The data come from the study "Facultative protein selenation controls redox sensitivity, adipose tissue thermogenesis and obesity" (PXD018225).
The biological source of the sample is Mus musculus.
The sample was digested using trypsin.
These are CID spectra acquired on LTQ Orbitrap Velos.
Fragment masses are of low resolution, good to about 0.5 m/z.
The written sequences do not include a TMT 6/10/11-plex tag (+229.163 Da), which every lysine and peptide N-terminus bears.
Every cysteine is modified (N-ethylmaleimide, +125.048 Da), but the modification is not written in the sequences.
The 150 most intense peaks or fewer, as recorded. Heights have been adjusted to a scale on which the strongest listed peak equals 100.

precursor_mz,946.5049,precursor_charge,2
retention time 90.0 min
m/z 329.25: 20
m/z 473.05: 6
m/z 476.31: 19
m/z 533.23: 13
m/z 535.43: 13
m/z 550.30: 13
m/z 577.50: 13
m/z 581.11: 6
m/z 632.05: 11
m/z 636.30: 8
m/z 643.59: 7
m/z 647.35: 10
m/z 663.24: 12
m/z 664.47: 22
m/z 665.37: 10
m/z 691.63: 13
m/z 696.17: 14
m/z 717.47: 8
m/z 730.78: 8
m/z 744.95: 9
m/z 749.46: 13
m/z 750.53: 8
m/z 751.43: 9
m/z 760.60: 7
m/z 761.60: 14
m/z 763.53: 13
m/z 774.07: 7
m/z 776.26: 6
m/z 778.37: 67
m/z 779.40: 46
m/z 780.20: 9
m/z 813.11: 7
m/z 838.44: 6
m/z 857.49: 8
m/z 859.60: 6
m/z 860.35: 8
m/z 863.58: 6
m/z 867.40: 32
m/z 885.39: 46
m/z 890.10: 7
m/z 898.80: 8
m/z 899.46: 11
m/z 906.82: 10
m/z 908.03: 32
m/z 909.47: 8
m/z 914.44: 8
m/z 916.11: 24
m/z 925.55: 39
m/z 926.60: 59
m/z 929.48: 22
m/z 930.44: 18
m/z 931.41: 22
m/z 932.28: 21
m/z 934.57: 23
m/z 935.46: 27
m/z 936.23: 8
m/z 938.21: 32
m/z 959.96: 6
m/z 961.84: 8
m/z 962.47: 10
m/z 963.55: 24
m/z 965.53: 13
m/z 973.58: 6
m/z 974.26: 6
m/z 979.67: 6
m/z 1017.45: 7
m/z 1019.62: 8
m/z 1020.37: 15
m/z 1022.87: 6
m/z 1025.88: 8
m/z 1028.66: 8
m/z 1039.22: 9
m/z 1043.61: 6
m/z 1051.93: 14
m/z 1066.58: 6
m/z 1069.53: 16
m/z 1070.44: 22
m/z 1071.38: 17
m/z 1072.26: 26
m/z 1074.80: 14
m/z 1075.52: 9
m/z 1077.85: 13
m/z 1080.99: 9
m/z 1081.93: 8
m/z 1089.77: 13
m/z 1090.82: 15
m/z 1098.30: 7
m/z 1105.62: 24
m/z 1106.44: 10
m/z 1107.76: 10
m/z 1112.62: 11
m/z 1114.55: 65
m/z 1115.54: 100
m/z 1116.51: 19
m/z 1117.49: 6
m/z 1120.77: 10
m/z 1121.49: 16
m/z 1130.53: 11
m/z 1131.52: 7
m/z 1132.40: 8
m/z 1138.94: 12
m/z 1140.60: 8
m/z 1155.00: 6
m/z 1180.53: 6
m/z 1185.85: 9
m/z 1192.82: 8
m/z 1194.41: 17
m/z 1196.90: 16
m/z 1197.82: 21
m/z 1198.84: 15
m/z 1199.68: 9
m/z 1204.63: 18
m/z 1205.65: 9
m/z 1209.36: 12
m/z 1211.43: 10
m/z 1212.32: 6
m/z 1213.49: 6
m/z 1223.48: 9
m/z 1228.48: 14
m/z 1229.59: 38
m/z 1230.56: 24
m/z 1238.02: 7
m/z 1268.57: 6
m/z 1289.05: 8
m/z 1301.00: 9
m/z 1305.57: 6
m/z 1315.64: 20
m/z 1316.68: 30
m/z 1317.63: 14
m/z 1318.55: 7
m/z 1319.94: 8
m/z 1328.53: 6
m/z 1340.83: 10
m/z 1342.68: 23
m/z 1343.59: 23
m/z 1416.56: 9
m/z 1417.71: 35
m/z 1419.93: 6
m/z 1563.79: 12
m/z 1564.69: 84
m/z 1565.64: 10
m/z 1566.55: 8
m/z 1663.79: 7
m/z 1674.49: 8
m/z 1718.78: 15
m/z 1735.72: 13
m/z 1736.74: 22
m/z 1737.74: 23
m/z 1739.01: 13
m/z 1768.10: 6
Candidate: VFTSNPSPAVLCFR [99%]
Modified residues: only the fixed ones | Calculated monoisotopic mass: 1890.9865 Da | Explained intensity: 21% | Cleavages seen: 10 of 13 | Protein: F-BAR domain only protein 2 (Fcho2, Q3UQN2) | Observed mass: 1890.995 Da | Residues whose order the peaks leave open: P8-A9, C12-R14
Fragment annotation: [(778.37, "b5"), (1114.55, "y9"), (1229.59, "b10"), (1230.56, "b10+i"), (1343.59, "b11+i"), (1342.68, "b11"), (664.47, "b4"), (1315.64, "y11"), (329.25, "b1"), (476.31, "b2"), (930.44, "y7"), (1228.48, "y10"), (550.30, "y3"), (1563.79, "y13"), (663.24, "y4"), (1112.62, "b9-H2O"), (1130.53, "b9"), (665.37, "b4+i"), (962.47, "b7"), (1416.56, "y12"), (636.30, "a4"), (857.49, "b6-H2O"), (1131.52, "b9+i"), (1017.45, "y8")]